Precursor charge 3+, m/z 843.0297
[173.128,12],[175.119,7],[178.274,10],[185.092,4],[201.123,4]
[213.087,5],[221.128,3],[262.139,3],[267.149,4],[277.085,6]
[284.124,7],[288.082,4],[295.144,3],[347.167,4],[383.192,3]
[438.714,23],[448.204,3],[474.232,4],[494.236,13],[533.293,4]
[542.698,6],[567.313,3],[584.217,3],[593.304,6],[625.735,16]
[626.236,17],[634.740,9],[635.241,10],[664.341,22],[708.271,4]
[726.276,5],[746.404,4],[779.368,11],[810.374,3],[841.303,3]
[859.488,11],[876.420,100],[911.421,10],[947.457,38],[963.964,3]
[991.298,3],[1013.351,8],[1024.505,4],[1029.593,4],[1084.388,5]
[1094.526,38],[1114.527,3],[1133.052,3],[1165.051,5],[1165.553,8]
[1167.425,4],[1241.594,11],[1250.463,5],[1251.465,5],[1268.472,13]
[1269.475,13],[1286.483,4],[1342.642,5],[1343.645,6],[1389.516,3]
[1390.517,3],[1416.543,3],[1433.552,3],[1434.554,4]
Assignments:
| m/z | ion |
|---|---|
| 175.12 | y1+ +R |
| 347.17 | y3+ +GD |
| 494.24 | y4+ +F |
| 593.30 | y5+ +V |
| 664.34 | y6+ +A |
| 779.37 | y7+ +D |
| 876.42 | y8+ +P |
| 438.71 | y8++ |
| 947.46 | y9+ +A |
| 474.23 | y9++ |
| 1094.53 | y10+ +F |
| 1241.59 | y11+ +F |
| 1342.64 | y12+ +T |
| 277.09 | b2+ +M[Oxidation]E |
| 726.28 | b7+ |
| 841.30 | b8+ +D |
| 1013.35 | b10+ +GD |
| 1084.39 | b11+ +A |
| 1286.48 | b13+ +TT |
| 1433.55 | b14+ +F |
| 213.09 | b2-CH4SO+ |
| 708.27 | b7-H2O+ |
| 1167.43 | b12-H2O+ |
| 1268.47 | b13-H2O+ |
| 267.15 | internal FF-CO |
| 284.12 | internal APD |
| 288.08 | internal DGD |
| 295.14 | internal FF |
| 383.19 | internal PDAV |
| 1269.48 | b13-H2O+ iso1 |
| 1343.65 | y12+ iso1 |
| 1434.55 | b14+ iso1 |
Shortlist: {"M[Oxidation]EGSTGFDGDATTFFAPDAVFGDR": 0.99}
PTMs: oxidation on M1 | Precursor mass error: +1.1 ppm | Bond coverage: 16 of 23 | From protein: DNA replication licensing factor MCM3 (MCM3, P24279) | Residues: 1-24 | Organism: Saccharomyces cerevisiae

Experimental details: Species sampled: Saccharomyces cerevisiae. Crosslinking mass spectrometry was used to check the 3D organisation of the phosphorylated MCM2-7 double hexamer bound to Sld3-Sld7, especially the flexible Sld3/7 regions, in support of cryo-EM models. A single BS3-crosslinked preparation was digested and fractionated by size exclusion chromatography, and each fraction was analysed by LC-MS/MS, with some fractions injected twice. Conditions of this sample: run type: fraction series; material: purified MCM2-7 double hexamer-Sld3/Sld7 protein complex; treatment: BS3 crosslinking; dose: 5 mM BS3; extract: tryptic peptides, size exclusion enriched crosslinked peptides; fraction: SEC fraction 8. The protease used was trypsin. These spectra were measured on Orbitrap Fusion Lumos.